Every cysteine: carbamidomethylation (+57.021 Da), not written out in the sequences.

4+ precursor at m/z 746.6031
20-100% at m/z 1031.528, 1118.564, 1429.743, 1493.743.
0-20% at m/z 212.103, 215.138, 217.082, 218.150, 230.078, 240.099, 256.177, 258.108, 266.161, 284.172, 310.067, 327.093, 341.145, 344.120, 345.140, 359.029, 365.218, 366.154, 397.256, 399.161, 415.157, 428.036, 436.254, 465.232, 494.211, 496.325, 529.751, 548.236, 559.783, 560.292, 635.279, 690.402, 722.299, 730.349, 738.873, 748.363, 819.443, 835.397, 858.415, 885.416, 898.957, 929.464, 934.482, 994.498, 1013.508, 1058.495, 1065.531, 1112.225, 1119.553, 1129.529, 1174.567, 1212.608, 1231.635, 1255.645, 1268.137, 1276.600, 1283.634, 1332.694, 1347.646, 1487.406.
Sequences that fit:
1) NDNAVQHNNQTASEQTLSPDEGHVLHK (99%)
Chemical formula: C122H191N41O47
Monoisotopic mass: 2982.3816 Da
Explained intensity: 36%
Cleavages seen: 13 of 26
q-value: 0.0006
Measured neutral mass: 2982.383 Da
Fragment annotation: 230.08 = b2+, 266.16 = y2-H2O+, 284.17 = y2+, 327.09 = b3-NH3+, 344.12 = b3+, 345.14 = SEQ internal, 366.15 = HNN internal, 397.26 = y3+, 415.16 = b4+, 494.21 = QHNN internal, 496.33 = y4+, 559.78 = y10++, 635.28 = PDEGHV internal, 690.40 = y6+, 819.44 = y7+, 934.48 = y8+, 1013.51 = y9-H2O+, 1031.53 = y9+, 1118.56 = y10+, 1231.64 = y11+, 1276.60 = y23-NH3++, 1332.69 = y12+

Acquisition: Cleavage enzyme: trypsin.